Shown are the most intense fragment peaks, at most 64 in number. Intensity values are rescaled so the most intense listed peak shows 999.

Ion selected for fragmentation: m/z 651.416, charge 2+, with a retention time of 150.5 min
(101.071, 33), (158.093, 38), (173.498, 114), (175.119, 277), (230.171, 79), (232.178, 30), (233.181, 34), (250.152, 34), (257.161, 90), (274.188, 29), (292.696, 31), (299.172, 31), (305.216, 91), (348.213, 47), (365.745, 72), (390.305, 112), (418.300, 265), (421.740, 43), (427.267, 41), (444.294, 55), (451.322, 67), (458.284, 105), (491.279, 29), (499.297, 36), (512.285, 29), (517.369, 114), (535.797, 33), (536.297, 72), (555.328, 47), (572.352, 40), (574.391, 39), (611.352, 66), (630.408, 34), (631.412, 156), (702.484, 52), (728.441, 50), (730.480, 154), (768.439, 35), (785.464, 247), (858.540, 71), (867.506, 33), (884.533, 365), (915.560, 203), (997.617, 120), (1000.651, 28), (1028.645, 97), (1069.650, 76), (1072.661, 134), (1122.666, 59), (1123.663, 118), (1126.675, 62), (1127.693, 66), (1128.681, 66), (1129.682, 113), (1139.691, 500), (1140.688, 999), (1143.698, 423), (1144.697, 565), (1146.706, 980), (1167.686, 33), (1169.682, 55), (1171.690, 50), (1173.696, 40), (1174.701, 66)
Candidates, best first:
1. (+304.21)-IVGGVAVLNR (prob. 0.50)
2. (+304.21)-IGVGVAVLNR (prob. 0.25)
3. none of these (prob. 0.25)
These differ by one swap of neighbours.
Measured neutral mass: 1300.817 Da
Peaks accounted for (top candidate): 884.533 [y9+] | 175.119 [y1+] | 418.300 [b1+] | 785.464 [y8+] | 631.412 [b4+] | 730.480 [b5+] | 517.369 [b2+] | 390.305 [a1+] | 305.216 [intact tag] | 702.484 [a5+] | 728.441 [y7+] | 555.328 [y5-NH3+] | 572.352 [y5+] | 574.391 [b3+] | 158.093 [y1-NH3+] | 768.439 [y8-NH3+] | 867.506 [y9-NH3+]

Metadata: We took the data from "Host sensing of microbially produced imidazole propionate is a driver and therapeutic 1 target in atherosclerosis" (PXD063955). Source species: Mus musculus. The protease used was trypsin. MS2 spectra: HCD, acquired on Orbitrap Fusion.